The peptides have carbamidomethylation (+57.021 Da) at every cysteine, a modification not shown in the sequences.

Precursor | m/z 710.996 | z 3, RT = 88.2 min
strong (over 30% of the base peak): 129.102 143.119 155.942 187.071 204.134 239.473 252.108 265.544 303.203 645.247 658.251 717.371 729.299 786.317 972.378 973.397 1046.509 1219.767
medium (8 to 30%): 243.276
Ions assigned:
- 204.13: y2+
- 303.20: y3+
- 1046.51: y9+
- 252.11: b3+
- 658.25: b7+
- 729.30: b8+
- 786.32: b9+
- 972.38: b11+
- 129.10: y1-H2O+
- 187.07: internal-GE
Possible sequences: {"GHGYGEGAGEGIDDVEWVVGK": "very likely, 90%"}
PTMs: none | Monoisotopic mass: 2129.9654 Da | Matched intensity: 64% | Source protein: EH domain-containing protein 1 (EHD1, Q9H4M9) | Protein's organism: Homo sapiens | Peptide ends: one end was not made by the enzyme | Order not shown by the fragments: G1-G3, Y4-G7, E10-G11, D13-V18, G20-K21

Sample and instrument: The sample is from Homo sapiens. Experimental condition: material: L-PRF conditioned medium; extract: conditioned medium, 3 kDa ultrafiltration. The protein sample was treated with trypsin for digestion. Acquired on LTQ Orbitrap Elite with HCD.